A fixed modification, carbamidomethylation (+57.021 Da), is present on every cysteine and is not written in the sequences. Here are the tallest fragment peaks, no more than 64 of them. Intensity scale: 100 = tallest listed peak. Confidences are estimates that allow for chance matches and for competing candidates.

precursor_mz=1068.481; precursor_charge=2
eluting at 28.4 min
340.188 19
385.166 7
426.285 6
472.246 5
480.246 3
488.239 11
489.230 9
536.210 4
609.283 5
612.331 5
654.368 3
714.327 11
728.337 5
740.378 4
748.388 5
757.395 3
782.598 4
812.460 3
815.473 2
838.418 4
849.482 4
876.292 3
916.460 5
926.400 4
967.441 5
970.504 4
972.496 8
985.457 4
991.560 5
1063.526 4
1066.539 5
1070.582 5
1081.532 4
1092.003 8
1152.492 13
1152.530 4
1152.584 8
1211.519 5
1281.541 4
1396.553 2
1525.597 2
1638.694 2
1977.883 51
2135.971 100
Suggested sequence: SAPEIIEDEPEPDPEPEDK - near certain, 99%
Modifications: none
Bond coverage: 10 of 18
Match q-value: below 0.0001
Taxon: Caulobacter vibrioides
Observed mass: 2134.947 Da
Peptide ends: one end was not made by the enzyme
Order not shown by the fragments: S1-A2, P3-E4, P10-E11, P12-D13, P14-E15, P16-K19
Ions assigned:
  385.166 b4+
  480.246 b5-H2O+
  488.239 y4+
  714.327 y6+
  740.378 b7+
  926.400 y8+
  1152.492 y10+
  1281.541 y11+
  1396.553 y12+
  1525.597 y13+
  1638.694 y14+
  1977.883 y17+

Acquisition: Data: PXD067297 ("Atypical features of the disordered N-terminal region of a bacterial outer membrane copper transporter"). Sample source (organism): Caulobacter vibrioides NA1000. Sample conditions: strain: NA1000; medium: PYE. Protease: trypsin. Analysis was carried out on timsTOF Pro.